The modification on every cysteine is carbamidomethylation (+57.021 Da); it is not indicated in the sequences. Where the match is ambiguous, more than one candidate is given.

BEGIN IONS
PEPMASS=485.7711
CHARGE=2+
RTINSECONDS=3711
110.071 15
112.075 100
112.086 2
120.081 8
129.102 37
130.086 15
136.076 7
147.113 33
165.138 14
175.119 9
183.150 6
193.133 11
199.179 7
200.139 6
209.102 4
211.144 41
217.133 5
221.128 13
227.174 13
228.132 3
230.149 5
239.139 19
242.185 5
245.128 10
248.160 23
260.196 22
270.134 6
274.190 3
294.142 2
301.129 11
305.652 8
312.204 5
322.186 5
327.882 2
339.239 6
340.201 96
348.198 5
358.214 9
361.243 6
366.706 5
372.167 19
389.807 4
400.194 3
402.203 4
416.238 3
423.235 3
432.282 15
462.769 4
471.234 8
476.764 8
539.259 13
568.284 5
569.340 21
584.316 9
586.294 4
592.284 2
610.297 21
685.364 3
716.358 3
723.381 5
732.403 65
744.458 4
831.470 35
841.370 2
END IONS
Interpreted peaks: 147.113 is y1 +K, 248.160 is y2 +T, 361.243 is y3 +I, 432.282 is y4 +A, 569.340 is y5 +H, 732.403 is y6 +Y, 366.706 is y6++, 831.470 is y7 +V, 416.238 is y7++, 239.139 is b2 +[Acetyl]-PV, 402.203 is b3 +Y, 539.259 is b4 +H, 270.134 is b4++, 610.297 is b5 +A, 305.652 is b5++, 723.381 is b6 +I, 129.102 is y1-H2O, 130.086 is y1-NH3, 230.149 is y2-H2O, 221.128 is b2-H2O, 592.284 is b5-H2O, 112.075 is a1, 211.144 is a2, 476.764 is parent-H2O++, 209.102 is internal HA, 301.129 is internal YH, 322.186 is internal HAI, 372.167 is internal YHA, 423.235 is internal HAIT, 471.234 is internal VYHA, 110.071 is Imm-H, 136.076 is Imm-Y
Top candidate: [Acetyl]-PVYHAITK
Reliability: very high, 99%
PTMs: acetylation on the N-terminus | Intensity explained: 66% | Protein's organism: Homo sapiens

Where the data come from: The sample was prepared from Homo sapiens. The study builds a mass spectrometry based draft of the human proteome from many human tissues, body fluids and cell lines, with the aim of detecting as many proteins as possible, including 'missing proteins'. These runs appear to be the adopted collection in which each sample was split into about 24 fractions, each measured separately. The proteins had been digested by trypsin. Fragmented by HCD.